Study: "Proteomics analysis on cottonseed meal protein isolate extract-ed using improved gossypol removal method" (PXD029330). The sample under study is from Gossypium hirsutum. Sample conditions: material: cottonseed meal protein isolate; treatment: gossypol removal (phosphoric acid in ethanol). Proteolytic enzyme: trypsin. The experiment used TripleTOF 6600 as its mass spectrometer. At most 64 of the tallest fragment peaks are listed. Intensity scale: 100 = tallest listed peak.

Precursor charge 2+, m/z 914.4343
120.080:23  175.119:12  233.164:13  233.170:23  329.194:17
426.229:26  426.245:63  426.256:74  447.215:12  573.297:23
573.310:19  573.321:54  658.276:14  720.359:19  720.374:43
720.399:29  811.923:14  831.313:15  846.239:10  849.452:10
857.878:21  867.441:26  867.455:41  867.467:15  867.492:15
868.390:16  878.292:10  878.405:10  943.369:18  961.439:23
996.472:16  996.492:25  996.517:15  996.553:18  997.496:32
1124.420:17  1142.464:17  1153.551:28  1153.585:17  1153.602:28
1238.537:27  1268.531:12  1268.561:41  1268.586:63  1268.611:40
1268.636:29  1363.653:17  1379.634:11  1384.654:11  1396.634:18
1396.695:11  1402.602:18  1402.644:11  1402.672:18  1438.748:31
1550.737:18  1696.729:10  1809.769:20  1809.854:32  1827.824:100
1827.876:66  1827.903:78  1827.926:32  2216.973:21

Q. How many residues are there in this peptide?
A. Its length is 15 residues.

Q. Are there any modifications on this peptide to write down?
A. Yes, the peptide is modified: dimethylation on the N-terminus.

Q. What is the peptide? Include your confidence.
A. [+28.0313]-IFGNQDEEFFFPGPR
Estimated probability: 90%
Competing matches: n/a

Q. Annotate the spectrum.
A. 175.119 [y1+] | 329.194 [y3+] | 426.245 [y4+] | 573.310 [y5+] | 720.374 [y6+] | 867.455 [y7+] | 996.492 [y8+] | 961.439 [b8+] | 1402.644 [b11+] | 1238.537 [b10-NH3+] | 1827.876 [p+] | 120.080 [immonium F]

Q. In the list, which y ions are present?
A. y1, y3, y4, y5, y6, y7 and y8.